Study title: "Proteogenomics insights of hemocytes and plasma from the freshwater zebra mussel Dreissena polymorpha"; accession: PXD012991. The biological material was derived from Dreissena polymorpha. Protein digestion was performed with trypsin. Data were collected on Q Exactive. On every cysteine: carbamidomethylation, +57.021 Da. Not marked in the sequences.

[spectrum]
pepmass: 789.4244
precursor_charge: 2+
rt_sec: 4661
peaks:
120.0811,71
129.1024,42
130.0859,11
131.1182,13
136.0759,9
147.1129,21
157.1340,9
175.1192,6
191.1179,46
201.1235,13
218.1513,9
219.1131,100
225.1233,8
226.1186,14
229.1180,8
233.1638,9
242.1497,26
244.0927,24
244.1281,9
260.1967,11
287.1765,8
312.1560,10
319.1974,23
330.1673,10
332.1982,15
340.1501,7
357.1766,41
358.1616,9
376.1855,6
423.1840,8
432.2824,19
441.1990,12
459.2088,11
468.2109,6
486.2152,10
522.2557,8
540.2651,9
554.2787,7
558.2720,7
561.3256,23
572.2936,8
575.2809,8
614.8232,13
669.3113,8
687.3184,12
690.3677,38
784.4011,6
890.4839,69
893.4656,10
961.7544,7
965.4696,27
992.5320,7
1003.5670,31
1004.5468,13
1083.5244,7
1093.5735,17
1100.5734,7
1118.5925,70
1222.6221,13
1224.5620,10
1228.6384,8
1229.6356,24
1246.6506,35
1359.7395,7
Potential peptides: {"FAIQDITVEELTAK": 0.99}
Formula: C71H116N16O24
Calculated mass: 1576.8348 Da
Precursor mass error: -0.4 ppm
Bond coverage: 11 of 13
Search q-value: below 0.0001
Protein: F-actin cross-linking protein (DPMN_090261, A0A9D4KXE1)
Protein's organism: Dreissena polymorpha
Measured neutral mass: 1576.834 Da
Order not shown by the fragments: F1-A2, T7-V8
Identified fragments:
219.11  b2
120.08  immonium F
1118.59  y10
890.48  y8
191.12  a2
129.10  y1-H2O
357.18  int(IQD)
690.37  y6
1246.65  y11
1003.57  y9
242.15  int(IQ)
244.09  int(QD)
1229.64  y11-NH3
319.20  y3
561.33  y5
147.11  y1
432.28  y4
332.20  b3
614.82  y11-H2O++
201.12  y2-NH3
130.09  y1-NH3
459.21  int(TVEE)
312.16  int(DIT-H2O)
330.17  int(DIT)
218.15  y2
358.16  int(VEE)
1228.64  y11-H2O
575.28  b5
229.12  int(DI)
1359.74  y12
340.15  int(VEE-H2O)